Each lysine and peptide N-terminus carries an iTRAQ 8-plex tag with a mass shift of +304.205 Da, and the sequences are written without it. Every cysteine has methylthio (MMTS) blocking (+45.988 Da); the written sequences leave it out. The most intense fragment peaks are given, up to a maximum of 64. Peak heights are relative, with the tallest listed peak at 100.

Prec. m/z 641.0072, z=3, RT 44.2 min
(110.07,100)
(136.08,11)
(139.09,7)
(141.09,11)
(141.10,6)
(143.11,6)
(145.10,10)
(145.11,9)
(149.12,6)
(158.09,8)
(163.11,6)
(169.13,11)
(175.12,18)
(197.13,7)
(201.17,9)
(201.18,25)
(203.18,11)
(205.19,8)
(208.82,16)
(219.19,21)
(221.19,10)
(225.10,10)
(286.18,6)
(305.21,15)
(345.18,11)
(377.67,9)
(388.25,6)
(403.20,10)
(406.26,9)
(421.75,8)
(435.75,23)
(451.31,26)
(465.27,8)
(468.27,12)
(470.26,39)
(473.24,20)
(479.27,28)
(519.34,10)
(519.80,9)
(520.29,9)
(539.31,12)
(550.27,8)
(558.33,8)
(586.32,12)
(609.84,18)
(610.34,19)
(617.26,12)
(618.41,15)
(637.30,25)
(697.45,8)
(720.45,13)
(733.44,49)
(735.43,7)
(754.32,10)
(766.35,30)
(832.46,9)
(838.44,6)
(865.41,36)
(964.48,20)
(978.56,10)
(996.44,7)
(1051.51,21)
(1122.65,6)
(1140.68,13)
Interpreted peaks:
110.07 → imm H
733.44 → b4
470.26 → b6-H2O 2+
865.41 → y9
766.35 → y8
479.27 → b6 2+
637.30 → y7
435.75 → b5 2+
1051.51 → y11
964.48 → y10
175.12 → y1
618.41 → b3
225.10 → internal HS
519.34 → b2
403.20 → y5
406.26 → b1
520.29 → b7-H2O 2+ 13C
519.80 → b7-H2O 2+
550.27 → y6
158.09 → y1-NH3
286.18 → internal SVV
Proposed peptides: {"TLVDHSVVESFGGGGR": "very strong"}
Mods: only the fixed ones | Molecular formula: C76[13C]7H133N24[15N]O27 | Calculated mass: 1920.0008 Da | Precursor error: -0.5 ppm | Intensity explained: 51% | Cleavages seen: 12 of 15 | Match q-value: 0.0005 | Neutral mass: 1920.000 Da | Residues whose order the peaks leave open: none

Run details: organism=Triticum aestivum. Experimental condition: strain: near-isogenic line pair qDSI.4B.1-8; material: flag leaf; time: 7 days after anthesis; fraction: 8. Protein cleavage by trypsin. Spectrometer: Q Exactive HF.